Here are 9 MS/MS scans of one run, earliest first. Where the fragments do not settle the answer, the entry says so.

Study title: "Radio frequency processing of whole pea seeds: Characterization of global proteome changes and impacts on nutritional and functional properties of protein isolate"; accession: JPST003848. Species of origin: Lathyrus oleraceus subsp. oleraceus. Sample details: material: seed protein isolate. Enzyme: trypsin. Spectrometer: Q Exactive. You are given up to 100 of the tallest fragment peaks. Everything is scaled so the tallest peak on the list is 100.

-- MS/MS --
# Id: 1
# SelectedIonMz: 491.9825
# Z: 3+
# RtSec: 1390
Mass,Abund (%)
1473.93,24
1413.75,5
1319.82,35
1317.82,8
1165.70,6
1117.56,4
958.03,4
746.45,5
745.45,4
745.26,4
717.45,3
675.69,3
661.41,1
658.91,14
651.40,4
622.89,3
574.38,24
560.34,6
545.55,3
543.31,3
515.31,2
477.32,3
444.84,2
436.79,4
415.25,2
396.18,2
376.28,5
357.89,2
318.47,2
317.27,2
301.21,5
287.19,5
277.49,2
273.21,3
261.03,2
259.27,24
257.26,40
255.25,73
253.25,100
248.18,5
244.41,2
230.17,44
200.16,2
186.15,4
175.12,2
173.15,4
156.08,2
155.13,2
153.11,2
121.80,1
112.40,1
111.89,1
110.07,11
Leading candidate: [TMT6plex]-ANQK[TMT6plex]PTK[TMT6plex] - 0.90
Identified fragments: cleaved tag (230.17); a(1) (273.21); b(1) (301.21); y(1) (376.28); b(2) (415.25); y(2) (477.32); a(3) (515.31); b(3) (543.31); y(3) (574.38); parent (1473.93)

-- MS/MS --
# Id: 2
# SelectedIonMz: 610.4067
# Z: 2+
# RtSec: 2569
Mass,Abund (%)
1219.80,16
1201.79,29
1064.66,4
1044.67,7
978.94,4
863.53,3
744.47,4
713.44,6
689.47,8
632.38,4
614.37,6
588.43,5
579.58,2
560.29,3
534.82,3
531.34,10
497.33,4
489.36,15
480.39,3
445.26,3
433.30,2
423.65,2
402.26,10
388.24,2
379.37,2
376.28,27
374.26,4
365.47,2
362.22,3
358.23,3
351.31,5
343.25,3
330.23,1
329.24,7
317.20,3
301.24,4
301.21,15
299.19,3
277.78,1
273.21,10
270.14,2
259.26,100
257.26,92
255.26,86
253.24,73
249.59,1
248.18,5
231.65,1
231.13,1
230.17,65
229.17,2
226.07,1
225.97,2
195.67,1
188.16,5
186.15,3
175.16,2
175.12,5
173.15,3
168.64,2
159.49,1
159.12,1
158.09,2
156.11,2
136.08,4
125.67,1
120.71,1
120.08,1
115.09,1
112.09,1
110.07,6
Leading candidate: [TMT6plex]-SITTVIK[TMT6plex] - 0.35; or [TMT6plex]-SITTVLK[TMT6plex] - 0.35
I/L variants: identical fragment masses.
Identified fragments for the first candidate: cleaved tag (230.17); b(1) (317.20); y(1) (376.28); y(2) (489.36); b(3) (531.34); y(3) (588.43); b(4)-H2O (614.37); b(4) (632.38); y(4) (689.47); b(5)-H2O (713.44); parent (1219.80)

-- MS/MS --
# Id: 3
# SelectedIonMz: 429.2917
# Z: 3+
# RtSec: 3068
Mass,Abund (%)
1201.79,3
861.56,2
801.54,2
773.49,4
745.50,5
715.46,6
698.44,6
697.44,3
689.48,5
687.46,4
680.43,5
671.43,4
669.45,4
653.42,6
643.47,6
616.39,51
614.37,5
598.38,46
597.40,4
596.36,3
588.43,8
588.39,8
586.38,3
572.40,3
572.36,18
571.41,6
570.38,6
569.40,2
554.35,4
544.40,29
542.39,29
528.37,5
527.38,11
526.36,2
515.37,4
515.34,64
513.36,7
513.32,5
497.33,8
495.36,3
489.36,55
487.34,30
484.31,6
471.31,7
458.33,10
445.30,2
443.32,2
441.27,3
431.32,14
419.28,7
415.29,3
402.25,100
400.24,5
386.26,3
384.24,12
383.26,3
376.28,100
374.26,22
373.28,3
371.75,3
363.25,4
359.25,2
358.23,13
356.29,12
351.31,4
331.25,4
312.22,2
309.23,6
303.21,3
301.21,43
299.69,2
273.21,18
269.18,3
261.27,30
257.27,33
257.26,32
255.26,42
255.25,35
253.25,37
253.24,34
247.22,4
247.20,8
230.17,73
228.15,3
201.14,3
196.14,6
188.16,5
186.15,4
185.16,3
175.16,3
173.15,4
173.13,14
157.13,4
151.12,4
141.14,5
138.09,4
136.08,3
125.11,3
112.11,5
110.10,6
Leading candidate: [TMT6plex]-QVIQVLK[TMT6plex] - 0.85
Identified fragments: cleaved tag (230.17); b(1) (358.23); y(1)-NH3 (359.25); y(1) (376.28); y(5)^2 (415.29); y(2) (489.36); a(3) (542.39); b(3) (570.38); y(3) (588.43); b(4)-H2O (680.43); b(4) (698.44)

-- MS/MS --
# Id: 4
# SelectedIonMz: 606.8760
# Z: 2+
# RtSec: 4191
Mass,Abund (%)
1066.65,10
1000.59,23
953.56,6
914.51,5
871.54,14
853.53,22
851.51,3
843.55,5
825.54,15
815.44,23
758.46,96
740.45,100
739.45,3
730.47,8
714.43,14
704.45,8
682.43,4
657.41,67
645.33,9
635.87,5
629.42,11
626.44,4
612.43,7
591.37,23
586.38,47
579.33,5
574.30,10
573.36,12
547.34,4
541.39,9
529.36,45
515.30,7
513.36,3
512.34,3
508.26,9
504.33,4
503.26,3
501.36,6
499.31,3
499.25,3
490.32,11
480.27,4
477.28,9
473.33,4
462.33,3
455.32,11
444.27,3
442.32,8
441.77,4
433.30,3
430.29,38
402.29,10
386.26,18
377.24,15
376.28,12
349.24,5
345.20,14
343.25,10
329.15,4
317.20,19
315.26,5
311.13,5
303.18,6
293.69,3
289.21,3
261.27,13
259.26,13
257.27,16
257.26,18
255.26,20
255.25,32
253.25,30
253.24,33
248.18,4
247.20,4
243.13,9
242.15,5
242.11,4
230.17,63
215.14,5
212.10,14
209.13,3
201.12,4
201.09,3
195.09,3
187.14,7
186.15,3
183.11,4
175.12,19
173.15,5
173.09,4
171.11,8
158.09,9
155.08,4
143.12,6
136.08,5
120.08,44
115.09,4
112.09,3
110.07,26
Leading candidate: unassigned

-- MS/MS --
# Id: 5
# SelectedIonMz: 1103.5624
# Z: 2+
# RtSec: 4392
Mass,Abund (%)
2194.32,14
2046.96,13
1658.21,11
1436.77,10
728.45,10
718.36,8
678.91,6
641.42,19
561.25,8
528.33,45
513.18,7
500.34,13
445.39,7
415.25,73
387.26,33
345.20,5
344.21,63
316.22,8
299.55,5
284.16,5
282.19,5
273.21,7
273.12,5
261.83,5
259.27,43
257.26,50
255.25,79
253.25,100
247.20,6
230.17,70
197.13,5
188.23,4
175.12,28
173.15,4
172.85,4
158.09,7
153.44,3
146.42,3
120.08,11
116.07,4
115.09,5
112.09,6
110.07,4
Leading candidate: no confident match

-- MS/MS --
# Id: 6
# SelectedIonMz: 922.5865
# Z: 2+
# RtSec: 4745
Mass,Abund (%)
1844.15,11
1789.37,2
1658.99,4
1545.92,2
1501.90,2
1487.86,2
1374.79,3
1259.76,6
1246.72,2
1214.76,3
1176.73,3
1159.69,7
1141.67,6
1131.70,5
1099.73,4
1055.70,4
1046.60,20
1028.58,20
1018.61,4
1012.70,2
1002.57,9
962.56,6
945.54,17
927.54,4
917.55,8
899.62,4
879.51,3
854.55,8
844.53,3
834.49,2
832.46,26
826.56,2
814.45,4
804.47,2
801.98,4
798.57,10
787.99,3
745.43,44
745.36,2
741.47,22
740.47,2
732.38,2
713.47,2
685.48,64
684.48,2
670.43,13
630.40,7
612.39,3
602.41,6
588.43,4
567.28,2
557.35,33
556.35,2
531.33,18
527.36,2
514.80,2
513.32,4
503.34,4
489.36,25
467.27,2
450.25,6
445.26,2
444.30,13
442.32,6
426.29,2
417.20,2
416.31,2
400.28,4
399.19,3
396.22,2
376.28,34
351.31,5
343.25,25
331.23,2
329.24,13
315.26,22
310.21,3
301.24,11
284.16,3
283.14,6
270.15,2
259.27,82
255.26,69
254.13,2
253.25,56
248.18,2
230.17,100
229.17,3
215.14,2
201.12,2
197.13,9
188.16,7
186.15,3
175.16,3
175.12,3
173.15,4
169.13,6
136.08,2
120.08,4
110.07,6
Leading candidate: none found

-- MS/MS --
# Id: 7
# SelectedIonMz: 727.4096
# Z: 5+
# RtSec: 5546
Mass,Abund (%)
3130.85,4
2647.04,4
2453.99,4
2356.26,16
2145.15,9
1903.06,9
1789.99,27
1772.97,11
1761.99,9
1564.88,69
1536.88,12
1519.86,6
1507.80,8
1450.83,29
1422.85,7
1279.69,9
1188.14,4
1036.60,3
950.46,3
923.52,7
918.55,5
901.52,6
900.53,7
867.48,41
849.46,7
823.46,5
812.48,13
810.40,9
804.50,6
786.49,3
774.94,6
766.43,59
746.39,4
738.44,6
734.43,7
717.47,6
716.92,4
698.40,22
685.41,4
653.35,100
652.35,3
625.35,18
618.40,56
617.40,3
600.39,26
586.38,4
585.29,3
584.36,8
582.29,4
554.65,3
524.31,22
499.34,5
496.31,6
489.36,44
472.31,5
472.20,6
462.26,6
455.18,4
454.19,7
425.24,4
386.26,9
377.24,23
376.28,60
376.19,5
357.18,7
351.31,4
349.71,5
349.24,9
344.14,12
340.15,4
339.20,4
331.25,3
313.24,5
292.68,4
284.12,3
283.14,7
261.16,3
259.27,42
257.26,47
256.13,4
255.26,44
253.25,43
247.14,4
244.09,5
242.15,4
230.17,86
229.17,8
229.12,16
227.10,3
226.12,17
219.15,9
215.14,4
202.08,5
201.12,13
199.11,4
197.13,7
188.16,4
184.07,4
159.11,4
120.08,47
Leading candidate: no peptide assigned

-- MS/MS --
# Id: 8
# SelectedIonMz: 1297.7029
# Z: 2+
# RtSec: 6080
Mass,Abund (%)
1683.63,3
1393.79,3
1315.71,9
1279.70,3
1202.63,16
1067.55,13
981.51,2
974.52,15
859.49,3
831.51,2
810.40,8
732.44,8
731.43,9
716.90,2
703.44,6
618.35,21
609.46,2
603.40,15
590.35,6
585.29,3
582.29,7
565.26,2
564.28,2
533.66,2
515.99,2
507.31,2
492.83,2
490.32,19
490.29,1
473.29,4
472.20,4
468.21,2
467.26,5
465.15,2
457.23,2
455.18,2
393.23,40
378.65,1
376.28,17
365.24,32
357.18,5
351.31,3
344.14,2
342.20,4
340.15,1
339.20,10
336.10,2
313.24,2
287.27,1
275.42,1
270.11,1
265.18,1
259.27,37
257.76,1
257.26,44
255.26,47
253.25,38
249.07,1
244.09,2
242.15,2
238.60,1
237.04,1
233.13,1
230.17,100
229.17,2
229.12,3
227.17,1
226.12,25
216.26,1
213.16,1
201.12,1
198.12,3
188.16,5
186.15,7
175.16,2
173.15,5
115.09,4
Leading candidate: [+229.1629]-YPQLQDLDILVSC[+45.9877]VEINK[+229.1629] - 0.90
Identified fragments: cleaved tag (230.17); internal-VSC[+45.9877] (336.10); internal-PQL (339.20); internal-LDI (342.20); internal-DLD (344.14); internal-LQD (357.18); a(1) (365.24); y(1) (376.28); b(1) (393.23); internal-DLDI (457.23); internal-SC[+45.9877]VE (465.15); internal-PQLQ (467.26); internal-QDLD (472.20); y(2)-NH3 (473.29); b(2) (490.29); y(2) (490.32); internal-PQLQD (582.29); a(3) (590.35); y(3) (603.40); b(3) (618.35); a(4) (703.44); b(4) (731.43); y(4) (732.44); y(5) (831.51); b(5) (859.49); b(6) (974.52); y(7) (1067.55); b(8) (1202.63); y(9) (1279.70); b(9) (1315.71)

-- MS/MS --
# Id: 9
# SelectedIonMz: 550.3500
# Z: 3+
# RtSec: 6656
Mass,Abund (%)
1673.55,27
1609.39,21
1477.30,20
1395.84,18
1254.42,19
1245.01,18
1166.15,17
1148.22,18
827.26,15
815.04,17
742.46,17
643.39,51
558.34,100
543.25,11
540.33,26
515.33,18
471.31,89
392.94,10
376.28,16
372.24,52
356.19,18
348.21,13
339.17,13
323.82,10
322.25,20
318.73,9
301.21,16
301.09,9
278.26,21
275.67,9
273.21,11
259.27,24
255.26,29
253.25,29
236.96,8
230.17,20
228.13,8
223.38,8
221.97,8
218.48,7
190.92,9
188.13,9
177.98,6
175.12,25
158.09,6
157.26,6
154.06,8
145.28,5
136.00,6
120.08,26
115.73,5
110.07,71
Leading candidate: no confident match